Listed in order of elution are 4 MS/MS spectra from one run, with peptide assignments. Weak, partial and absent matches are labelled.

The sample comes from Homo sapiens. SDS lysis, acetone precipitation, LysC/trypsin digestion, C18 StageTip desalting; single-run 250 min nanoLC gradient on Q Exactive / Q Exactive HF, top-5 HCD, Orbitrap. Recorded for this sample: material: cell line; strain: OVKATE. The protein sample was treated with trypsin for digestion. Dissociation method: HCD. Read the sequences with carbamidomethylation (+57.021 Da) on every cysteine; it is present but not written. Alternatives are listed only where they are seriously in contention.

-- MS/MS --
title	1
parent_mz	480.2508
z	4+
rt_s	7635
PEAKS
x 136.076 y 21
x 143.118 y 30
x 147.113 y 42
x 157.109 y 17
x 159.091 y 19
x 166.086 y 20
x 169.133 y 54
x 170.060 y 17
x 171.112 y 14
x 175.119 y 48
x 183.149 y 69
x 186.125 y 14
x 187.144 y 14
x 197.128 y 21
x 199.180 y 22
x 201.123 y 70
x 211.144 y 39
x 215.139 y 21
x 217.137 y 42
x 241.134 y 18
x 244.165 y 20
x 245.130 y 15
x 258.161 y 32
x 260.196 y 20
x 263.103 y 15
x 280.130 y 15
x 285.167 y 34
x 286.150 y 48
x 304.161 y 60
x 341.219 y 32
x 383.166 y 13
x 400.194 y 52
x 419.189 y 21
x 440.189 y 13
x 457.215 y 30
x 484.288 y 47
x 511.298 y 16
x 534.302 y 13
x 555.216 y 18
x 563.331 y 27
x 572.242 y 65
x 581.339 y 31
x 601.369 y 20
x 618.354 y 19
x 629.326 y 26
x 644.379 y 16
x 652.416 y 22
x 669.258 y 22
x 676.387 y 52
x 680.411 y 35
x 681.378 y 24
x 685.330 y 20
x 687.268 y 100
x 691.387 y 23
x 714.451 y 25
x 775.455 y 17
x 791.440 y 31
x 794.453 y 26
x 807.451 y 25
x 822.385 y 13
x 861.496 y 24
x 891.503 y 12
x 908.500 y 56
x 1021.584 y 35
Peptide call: RQN[+0.9840]GDDPLLTYRFPPK
Probability correct: 0.80
Also possible: RQ[+0.9840]NGDDPLLTYRFPPK (0.20)
Assignments for the first candidate: 687.268: b6+; 572.242: b5+; 908.500: y7+; 400.194: b3+; 147.113: y1+; 1021.584: y8+; 285.167: b2+; 341.219: y3+; 457.215: b4+; 807.451: y6+; 669.258: b6-H2O+; 136.076: imm(Y); 244.165: y2+; 555.216: b5-NH3+; 511.298: y8++; 171.112: y3++; 440.189: b4-NH3+; 534.302: internal LTYR; 383.166: b3-NH3+

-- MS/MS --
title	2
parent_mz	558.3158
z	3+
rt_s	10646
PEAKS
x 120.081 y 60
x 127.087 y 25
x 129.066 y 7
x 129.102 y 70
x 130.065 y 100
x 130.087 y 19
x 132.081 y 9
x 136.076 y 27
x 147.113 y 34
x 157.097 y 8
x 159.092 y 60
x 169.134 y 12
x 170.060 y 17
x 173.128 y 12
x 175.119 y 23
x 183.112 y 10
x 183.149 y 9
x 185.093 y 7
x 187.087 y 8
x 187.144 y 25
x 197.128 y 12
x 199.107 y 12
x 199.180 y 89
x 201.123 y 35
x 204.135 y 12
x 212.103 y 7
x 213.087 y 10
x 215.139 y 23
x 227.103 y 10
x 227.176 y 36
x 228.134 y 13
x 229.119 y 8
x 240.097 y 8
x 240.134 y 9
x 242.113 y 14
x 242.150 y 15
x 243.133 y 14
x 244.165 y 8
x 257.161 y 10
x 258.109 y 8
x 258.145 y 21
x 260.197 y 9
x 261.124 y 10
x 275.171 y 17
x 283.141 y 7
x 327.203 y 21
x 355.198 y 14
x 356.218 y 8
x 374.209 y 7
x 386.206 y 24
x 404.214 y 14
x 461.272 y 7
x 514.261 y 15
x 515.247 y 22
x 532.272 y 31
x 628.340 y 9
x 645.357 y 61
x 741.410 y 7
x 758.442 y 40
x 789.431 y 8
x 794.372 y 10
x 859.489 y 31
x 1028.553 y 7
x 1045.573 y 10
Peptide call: [+43.0058]-LLETKWTLLQEQK
Probability correct: 0.85
Also possible: LLETK[+43.0058]WTLLQEQK (0.15)
Assignments for the first candidate: 129.102: a1+; 645.357: y5+; 159.092: imm(W); 758.442: y6+; 147.113: y1+; 859.489: y7+; 532.272: y4+; 386.206: y3-H2O+; 515.247: y4-NH3+; 258.145: y2-NH3+; 130.087: y1-NH3+; 275.171: y2+; 514.261: y4-H2O+; 404.214: y3+; 1045.573: y8+; 257.161: y2-H2O+; 157.097: b1+; 741.410: y6-NH3+

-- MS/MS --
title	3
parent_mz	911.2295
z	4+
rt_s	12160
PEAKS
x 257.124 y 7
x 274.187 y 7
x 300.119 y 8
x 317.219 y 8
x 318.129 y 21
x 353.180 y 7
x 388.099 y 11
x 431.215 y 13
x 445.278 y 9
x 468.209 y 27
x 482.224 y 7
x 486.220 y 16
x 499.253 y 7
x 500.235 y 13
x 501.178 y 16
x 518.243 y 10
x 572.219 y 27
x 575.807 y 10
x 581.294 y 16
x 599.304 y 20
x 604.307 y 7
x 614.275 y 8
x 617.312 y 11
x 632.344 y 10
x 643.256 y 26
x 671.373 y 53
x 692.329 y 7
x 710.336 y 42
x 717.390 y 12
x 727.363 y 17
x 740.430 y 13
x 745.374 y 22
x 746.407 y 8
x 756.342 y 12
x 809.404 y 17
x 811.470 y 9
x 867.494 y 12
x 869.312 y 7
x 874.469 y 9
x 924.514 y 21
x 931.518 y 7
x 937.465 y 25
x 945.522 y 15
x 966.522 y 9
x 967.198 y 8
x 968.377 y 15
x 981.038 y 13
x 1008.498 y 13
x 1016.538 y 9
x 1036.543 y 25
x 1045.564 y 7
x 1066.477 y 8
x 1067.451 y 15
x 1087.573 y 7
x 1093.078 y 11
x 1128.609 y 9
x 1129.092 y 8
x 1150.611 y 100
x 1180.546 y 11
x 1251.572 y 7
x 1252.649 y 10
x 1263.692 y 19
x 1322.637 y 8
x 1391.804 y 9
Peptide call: TTDLSVQPPSADLEVQAGQVDVKLPEGPVPEGAGLK
Probability correct: 0.90
Assignments: 1150.611: y12+; 671.373: y7+; 468.209: internal PPSAD; 1036.543: y11-NH3+; 745.374: b7+; 924.514: y10+; 318.129: b3+; 599.304: b6-H2O+; 1263.692: y13+; 727.363: b7-H2O+; 581.294: internal PPSADL; 945.522: y19++; 981.038: y20++; 431.215: b4+; 500.235: b5-H2O+; 1008.498: b10-H2O+; 867.494: y9+; 617.312: b6+; 632.344: y13++; 575.807: y12++; 518.243: b5+; 966.522: y29+++; 445.278: y5+; 1391.804: y14+; 300.119: b3-H2O+; 317.219: y3+; 353.180: internal PPSA; 257.124: internal QAG

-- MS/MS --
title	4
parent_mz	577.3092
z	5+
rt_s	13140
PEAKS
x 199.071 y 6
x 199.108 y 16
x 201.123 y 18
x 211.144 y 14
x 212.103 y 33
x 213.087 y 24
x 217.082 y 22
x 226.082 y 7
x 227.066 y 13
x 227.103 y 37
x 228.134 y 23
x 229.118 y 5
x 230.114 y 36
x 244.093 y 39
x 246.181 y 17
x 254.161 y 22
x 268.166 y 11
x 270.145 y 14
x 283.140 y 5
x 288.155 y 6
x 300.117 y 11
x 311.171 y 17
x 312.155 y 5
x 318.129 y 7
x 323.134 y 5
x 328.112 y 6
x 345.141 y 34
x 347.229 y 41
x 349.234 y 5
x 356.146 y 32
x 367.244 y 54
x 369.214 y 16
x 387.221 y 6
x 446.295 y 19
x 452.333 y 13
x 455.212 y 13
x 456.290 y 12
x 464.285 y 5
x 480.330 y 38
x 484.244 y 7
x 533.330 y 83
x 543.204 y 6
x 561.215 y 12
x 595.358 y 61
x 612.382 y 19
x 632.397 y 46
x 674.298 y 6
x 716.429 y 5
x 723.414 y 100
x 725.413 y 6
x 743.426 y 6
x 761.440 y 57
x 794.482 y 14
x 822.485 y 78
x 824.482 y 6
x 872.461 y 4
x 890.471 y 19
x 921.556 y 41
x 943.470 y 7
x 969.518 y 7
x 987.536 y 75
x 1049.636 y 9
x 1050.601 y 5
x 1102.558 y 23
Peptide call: RPLIDQVVQTALSETQDPEEVSVTVK selected as M+1
Probability correct: 0.85
Assignments: 723.414: b6+; 533.330: y5+; 822.485: b7+; 987.536: y9+; 595.358: b5+; 761.440: y7+; 367.244: b3+; 632.397: y6+; 921.556: b8+; 347.229: y3+; 244.093: internal DQ; 480.330: b4+; 227.103: internal PE; 230.114: internal QT; 345.141: internal TQD; 212.103: internal QT-H2O; 356.146: internal PEE; 213.087: internal DP; 1102.558: y10+; 228.134: internal QV; 217.082: internal SE; 254.161: b2+; 446.295: y4+; 201.123: internal LS; 246.181: y2+; 199.108: internal PE-CO; 211.144: internal PL; 270.145: internal SVT-H2O; 455.212: internal PEEV; 452.333: a4+; 300.117: internal SET-H2O; 318.129: internal SET; 969.518: y9-H2O+; 743.426: y7-H2O+; 387.221: internal VSVT; 288.155: internal SVT; 199.071: internal SE-H2O; 229.118: internal ID; 349.234: b3-H2O+